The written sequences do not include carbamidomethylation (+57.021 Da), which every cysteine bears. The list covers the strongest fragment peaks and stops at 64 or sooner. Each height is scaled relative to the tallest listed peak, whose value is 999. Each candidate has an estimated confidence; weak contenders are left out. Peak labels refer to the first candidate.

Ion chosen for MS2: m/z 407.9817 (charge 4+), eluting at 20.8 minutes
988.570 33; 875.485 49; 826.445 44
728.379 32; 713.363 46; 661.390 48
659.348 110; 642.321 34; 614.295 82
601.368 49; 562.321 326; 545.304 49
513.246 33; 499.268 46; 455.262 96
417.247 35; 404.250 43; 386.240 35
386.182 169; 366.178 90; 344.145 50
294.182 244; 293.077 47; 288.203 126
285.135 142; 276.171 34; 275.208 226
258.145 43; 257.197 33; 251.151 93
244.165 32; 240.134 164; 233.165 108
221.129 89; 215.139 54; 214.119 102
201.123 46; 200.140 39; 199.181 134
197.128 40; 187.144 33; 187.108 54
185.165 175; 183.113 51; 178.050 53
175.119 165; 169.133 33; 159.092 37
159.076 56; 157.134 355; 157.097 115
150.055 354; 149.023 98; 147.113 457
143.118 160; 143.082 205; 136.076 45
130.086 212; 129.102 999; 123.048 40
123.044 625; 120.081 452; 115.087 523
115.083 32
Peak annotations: 147.113 = y1 +K | 275.208 = y2 +K | 404.250 = y3 +E | 562.321 = y5 +SA | 661.390 = y6 +V | 875.485 = y8 +DV | 988.570 = y9 +L | 143.082 = b2 +AA | 129.102 = y1-H2O | 130.086 = y1-NH3 | 257.197 = y2-H2O | 386.240 = y3-H2O | 115.087 = a2 | 240.134 = int VSA-H2O | 258.145 = int VSA | 366.178 = int HLD | 386.182 = int TFH | 499.268 = int ITFH | 513.246 = int FHLD | 120.081 = imm. F
Best hit: AAITFHLDVVSAEKK (prob. 99%)
PTMs: none
Chemical formula: C74H121N19O22
Mass error: +2.7 ppm
Explained intensity: 49%
Backbone bonds with an ion: 8 of 14
Protein match: ATP synthase epsilon chain (atpC, A0A191W7E7)
Order not shown by the fragments: I3-H6, D8-V9, S11-A12

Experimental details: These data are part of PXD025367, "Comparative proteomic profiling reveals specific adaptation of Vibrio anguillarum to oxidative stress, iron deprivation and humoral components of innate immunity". This one is from Vibrio anguillarum. Enzymatic digestion was performed using trypsin. MS/MS on Q Exactive, fragmentation by HCD.